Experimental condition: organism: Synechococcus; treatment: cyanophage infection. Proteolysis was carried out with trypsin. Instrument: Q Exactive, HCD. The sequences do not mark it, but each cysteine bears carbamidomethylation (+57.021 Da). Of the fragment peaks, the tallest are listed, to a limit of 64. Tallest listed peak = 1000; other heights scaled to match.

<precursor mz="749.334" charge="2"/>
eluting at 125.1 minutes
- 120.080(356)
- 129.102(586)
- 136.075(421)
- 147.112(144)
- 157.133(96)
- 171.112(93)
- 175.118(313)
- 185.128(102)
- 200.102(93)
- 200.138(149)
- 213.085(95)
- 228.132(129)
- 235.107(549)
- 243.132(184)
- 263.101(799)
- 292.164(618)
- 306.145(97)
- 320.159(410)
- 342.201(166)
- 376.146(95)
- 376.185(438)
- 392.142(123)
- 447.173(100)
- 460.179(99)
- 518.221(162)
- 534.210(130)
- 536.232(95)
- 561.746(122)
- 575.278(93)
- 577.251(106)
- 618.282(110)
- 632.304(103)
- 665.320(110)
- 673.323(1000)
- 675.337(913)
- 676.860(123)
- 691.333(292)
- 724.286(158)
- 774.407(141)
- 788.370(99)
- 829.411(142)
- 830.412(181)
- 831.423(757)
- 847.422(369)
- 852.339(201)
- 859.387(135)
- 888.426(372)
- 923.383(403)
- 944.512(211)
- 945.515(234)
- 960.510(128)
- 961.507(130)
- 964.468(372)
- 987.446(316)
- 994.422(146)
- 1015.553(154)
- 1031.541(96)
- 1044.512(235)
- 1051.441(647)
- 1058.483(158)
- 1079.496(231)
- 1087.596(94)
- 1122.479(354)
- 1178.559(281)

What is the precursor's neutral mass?
Neutral mass = 2 × (m/z − 1.00728) = 1496.653 Da.

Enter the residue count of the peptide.
Length: 14 residues.

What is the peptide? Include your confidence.
DFLAGAAQM[Oxidation]DDATR
Confidence: firm, 99%
Could also be: none close

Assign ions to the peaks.
175.12: y1+
577.25: y5+
724.29: y6+
852.34: y7+
923.38: y8+
994.42: y9+
1051.44: y10+
1122.48: y11+
561.75: y11++
618.28: y12++
263.10: b2+
376.19: b3+
575.28: b6+
859.39: y8-CH4SO+
987.45: y10-CH4SO+
1058.48: y11-CH4SO+
235.11: a2+
200.10: AGA internal
120.08: imm. F

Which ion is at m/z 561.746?
m/z 561.746 is due to y11++, that is, the last 11 residues (AGAAQMDDATR), charge 2+.